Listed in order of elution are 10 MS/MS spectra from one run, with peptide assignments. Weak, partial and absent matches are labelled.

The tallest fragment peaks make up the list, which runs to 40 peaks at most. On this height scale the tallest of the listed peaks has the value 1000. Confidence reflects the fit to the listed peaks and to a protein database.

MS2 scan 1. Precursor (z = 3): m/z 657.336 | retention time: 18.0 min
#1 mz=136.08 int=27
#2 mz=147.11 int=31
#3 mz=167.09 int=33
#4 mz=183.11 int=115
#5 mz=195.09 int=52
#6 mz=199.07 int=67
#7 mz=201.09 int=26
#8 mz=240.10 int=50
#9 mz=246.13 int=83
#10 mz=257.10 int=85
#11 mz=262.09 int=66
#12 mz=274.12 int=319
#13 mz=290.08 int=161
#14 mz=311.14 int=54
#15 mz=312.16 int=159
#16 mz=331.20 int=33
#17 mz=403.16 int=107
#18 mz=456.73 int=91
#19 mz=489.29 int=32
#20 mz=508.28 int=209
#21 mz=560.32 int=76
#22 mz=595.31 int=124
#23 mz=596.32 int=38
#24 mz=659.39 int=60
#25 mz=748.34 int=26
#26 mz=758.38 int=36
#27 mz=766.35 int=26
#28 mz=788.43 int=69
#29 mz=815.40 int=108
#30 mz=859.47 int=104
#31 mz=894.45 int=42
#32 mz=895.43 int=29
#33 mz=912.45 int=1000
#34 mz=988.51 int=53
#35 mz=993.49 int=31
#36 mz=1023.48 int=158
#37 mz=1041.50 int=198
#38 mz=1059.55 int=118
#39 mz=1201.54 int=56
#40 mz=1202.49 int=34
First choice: unassigned
Observed mass: 1968.986 Da

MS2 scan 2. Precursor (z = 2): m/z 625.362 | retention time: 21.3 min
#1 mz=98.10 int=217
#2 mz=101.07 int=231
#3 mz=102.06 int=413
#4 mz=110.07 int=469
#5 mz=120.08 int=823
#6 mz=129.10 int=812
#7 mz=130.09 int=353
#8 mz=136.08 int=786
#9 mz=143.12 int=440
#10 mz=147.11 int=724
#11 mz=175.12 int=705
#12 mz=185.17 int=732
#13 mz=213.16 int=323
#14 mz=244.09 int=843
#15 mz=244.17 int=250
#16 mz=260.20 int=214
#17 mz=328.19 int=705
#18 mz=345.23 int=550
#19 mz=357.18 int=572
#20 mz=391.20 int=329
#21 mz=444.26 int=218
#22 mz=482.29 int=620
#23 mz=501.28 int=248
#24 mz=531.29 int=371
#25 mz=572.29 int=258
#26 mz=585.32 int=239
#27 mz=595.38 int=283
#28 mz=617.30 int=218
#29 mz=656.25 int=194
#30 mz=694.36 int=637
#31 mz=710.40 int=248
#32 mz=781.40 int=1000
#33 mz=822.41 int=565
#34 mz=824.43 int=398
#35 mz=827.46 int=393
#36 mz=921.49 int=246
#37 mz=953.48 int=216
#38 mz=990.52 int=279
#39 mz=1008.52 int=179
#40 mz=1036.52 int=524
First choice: K(+14.02)VVEDIEYLK [probable]
Observed mass: 1248.709 Da
What each peak is: y1 147.11 | y2 260.20 | y8 1008.52 | b5 585.32 | b7 827.46 | b8 990.52 | y1-H2O 129.10 | y1-NH3 130.09 | imm(E) 102.06 | imm(Y) 136.08

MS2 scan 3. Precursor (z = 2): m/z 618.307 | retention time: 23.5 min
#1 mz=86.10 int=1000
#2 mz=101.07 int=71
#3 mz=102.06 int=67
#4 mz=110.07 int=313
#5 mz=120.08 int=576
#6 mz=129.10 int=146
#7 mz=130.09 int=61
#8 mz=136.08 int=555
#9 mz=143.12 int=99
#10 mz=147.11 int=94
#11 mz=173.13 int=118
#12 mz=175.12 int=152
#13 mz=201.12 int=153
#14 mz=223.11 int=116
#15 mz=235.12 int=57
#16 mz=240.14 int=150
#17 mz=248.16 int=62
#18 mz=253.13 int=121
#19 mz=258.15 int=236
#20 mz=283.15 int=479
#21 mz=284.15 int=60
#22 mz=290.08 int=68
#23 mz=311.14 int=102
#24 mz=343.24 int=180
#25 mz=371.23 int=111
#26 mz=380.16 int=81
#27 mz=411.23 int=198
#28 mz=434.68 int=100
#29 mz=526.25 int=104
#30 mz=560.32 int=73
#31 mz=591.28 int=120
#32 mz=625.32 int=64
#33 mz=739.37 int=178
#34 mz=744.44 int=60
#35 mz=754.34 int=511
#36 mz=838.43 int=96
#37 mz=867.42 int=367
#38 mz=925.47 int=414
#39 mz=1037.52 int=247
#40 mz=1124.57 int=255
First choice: unassigned
Observed mass: 1234.599 Da

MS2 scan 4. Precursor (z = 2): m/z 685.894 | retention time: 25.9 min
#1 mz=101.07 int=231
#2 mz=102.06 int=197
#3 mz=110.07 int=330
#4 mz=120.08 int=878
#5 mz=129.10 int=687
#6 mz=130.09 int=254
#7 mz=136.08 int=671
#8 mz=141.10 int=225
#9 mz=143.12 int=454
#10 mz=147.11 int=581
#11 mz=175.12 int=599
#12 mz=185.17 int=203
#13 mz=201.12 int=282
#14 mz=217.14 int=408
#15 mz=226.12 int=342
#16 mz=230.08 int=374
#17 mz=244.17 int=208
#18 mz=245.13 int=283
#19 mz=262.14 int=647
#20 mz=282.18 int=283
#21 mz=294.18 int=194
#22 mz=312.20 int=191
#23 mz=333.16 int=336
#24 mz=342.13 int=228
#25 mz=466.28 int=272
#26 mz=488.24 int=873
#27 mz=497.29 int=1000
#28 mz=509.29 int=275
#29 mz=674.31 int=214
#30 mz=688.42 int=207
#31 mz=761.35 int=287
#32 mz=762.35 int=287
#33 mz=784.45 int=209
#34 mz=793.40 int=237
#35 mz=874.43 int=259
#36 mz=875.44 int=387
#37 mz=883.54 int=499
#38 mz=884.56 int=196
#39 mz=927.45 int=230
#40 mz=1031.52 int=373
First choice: FNALK(+14.02)VPVPEDK [unlikely]
Observed mass: 1369.773 Da
What each peak is: y1 147.11 | y2 262.14 | y4 488.24 | b3 333.16 | b8 883.54 | y1-H2O 129.10 | y1-NH3 130.09 | internal-PVP 294.18 | imm(E) 102.06 | imm(F) 120.08

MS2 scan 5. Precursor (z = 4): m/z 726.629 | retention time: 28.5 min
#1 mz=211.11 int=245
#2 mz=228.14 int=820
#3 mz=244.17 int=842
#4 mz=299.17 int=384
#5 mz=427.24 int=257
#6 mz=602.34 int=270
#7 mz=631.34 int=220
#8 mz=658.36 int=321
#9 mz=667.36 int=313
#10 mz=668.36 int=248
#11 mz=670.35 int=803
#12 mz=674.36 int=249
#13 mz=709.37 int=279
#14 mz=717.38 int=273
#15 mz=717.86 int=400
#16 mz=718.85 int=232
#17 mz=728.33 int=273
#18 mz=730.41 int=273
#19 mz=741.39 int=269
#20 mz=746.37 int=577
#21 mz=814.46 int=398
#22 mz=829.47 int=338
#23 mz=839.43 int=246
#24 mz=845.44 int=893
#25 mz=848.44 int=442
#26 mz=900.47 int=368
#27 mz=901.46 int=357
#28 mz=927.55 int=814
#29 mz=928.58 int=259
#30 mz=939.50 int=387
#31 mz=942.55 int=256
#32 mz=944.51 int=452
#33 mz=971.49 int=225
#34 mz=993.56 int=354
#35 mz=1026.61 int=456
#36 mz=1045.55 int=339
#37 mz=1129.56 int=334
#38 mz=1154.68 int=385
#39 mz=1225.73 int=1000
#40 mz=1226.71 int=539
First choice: GKPIH(+57.02)HFLGTSTFSQYTVVDENAVAK [unlikely]; else GKPIHH(+57.02)FLGTSTFSQYTVVDENAVAK [unlikely]
Positional isomers that this scan does not fully resolve.
Observed mass: 2902.487 Da
What each peak is for the first candidate: y6 631.34 | y7 746.37 | y8 845.44 | y9 944.51 | y10 1045.55 | b12²⁺ 667.36 | b15²⁺ 848.44 | b22³⁺ 839.43 | b12-H2O²⁺ 658.36 | b17-H2O²⁺ 971.49

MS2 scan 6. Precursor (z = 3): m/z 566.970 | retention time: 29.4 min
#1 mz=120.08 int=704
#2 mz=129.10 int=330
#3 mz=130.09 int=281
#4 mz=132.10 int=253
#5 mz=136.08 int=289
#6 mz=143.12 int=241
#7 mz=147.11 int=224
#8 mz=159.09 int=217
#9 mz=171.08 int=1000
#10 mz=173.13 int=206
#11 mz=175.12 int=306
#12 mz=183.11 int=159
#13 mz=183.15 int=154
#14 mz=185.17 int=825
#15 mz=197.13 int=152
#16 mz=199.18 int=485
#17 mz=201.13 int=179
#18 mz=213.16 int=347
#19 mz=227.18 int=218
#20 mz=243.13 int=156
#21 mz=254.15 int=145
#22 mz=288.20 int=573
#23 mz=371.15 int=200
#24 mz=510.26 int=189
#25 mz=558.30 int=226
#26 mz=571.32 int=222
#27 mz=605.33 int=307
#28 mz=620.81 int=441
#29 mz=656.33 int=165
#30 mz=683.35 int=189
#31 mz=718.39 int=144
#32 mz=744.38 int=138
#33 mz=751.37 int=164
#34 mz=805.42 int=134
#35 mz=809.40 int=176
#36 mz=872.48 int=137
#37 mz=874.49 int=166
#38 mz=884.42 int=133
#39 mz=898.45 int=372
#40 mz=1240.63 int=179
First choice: VLSEH(+57.02)GFGPITTDIR [unlikely]
Observed mass: 1697.888 Da
What each peak is: y1 175.12 | y2 288.20 | y5 605.33 | y8 872.48 | b2 213.16 | b8 884.42 | b7-H2O 809.40 | a2 185.17 | imm(F) 120.08

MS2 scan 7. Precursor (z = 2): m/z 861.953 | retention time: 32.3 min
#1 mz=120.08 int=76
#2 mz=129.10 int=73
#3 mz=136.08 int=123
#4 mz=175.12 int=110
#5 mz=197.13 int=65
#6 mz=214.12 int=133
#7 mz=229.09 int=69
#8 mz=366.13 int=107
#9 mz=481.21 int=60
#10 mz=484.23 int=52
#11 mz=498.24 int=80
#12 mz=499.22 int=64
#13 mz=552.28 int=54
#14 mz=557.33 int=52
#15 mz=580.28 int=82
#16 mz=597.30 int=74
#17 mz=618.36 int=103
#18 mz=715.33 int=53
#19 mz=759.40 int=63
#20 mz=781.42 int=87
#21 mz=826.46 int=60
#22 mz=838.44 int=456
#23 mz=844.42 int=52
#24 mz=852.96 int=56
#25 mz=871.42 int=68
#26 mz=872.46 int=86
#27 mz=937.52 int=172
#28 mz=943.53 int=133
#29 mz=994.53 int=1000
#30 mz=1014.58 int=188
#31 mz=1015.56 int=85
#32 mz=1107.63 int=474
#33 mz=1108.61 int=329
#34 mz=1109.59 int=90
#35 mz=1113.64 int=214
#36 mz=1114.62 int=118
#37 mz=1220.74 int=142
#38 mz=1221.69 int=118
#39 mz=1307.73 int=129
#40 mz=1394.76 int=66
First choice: YSDMIVAAIQAEK(+14.02)NR [unlikely]; else YSDMIVAAIQAE(+14.02)KNR [unlikely]
Positional isomers that this scan does not fully resolve.
Observed mass: 1721.891 Da
What each peak is for the first candidate: y1 175.12 | y6 759.40 | y8 943.53 | y9 1014.58 | y10 1113.64 | y10²⁺ 557.33 | b3 366.13 | imm(Y) 136.08

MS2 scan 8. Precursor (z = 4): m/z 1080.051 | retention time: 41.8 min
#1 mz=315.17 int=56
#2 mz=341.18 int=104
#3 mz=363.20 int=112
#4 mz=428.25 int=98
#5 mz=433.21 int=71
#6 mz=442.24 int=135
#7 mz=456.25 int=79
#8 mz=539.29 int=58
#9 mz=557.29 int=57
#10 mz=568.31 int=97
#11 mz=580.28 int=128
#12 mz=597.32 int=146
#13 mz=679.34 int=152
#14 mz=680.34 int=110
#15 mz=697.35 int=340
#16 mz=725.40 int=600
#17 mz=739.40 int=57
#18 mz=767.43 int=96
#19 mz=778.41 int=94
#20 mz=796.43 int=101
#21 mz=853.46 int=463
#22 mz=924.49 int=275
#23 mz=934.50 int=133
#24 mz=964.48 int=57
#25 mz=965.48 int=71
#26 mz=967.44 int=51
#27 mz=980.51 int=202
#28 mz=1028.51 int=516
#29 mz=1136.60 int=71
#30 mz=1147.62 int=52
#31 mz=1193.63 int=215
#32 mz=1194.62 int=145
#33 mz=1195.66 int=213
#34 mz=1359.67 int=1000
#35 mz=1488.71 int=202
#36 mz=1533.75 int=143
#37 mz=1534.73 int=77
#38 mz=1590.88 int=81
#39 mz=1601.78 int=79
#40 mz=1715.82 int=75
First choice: VHGLRN(+0.98)VQAEEMVEFSSGLKGMSLNLEPDNVGVVVFGNDK picked at isotope +1 [unlikely]; else VHGLRNVQAEEMVEFSSGLKGMSLN(+0.98)LEPDNVGVVVFGNDK picked at isotope +1 [unlikely]; else VHGLRNVQ(+0.98)AEEMVEFSSGLKGMSLNLEPDNVGVVVFGNDK picked at isotope +1 [unlikely]
Observed mass: 4316.175 Da (M+1 peak)
What each peak is for the first candidate: y4 433.21 | y5 580.28 | y6 679.34 | y7 778.41 | y9 934.50 | y11 1147.62 | internal-SLN 315.17 | internal-SLNL 428.25 | internal-GLRN(+0.98) 442.24

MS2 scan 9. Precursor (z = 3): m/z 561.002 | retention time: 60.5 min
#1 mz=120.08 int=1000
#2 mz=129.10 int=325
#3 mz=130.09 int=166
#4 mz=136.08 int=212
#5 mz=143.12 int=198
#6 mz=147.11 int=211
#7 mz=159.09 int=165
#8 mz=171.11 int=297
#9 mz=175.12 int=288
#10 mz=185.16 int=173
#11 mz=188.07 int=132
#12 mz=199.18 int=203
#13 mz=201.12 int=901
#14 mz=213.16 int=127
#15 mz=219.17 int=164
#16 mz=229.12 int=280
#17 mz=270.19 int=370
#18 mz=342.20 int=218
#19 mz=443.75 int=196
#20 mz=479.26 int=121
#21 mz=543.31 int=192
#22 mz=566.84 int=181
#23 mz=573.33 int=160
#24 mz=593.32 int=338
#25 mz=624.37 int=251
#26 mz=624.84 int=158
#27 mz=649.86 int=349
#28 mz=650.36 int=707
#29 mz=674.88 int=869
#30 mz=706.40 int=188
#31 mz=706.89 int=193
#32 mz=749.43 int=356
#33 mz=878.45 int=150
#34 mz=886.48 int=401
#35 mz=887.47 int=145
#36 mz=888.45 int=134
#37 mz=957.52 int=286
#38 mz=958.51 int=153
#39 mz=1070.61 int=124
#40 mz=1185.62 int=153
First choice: no confident match
Observed mass: 1679.984 Da

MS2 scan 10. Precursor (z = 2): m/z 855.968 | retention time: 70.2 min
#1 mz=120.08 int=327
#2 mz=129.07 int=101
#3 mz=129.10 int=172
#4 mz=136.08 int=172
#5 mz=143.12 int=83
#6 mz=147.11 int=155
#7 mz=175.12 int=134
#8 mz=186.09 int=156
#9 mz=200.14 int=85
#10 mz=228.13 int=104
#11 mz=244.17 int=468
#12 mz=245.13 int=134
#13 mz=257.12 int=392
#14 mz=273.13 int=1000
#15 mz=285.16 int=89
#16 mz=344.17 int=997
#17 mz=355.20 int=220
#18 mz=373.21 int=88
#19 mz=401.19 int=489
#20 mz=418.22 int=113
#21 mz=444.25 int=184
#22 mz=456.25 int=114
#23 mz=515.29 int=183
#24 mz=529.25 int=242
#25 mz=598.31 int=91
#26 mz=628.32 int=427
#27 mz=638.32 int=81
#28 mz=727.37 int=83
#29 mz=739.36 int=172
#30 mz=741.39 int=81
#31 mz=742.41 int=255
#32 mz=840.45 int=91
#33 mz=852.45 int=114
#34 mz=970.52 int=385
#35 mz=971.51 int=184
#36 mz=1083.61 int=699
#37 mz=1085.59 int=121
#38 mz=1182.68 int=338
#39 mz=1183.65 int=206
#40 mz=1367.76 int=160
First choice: (+27.99)-MIAGQVLDINLAAEPK [probable]
Observed mass: 1709.921 Da
What each peak is: y1 147.11 | y2 244.17 | y3 373.21 | y4 444.25 | y5 515.29 | y7 742.41 | y9 970.52 | y10 1083.61 | y11 1182.68 | y13 1367.76 | b2 273.13 | b3 344.17 | b4 401.19 | b5 529.25 | b6 628.32 | b7 741.39 | y1-H2O 129.10 | y3-H2O 355.20 | internal-AG 129.07 | internal-GQ 186.09 | internal-QV-CO 200.14 | internal-QV 228.13 | internal-AGQ 257.12 | internal-GQV 285.16 | internal-QVLD 456.25

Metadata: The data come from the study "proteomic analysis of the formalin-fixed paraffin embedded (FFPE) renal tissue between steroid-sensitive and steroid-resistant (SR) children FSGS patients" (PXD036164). Origin (species): Homo sapiens. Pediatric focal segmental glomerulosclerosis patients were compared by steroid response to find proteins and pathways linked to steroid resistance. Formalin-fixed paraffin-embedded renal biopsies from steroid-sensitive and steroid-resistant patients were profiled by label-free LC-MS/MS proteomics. Recorded for this sample: material: kidney biopsy, formalin-fixed paraffin-embedded; clinical group: focal segmental glomerulosclerosis (children). Proteins were cut into peptides with trypsin. The measurements used Q Exactive HF as the mass spectrometer and HCD for fragmentation.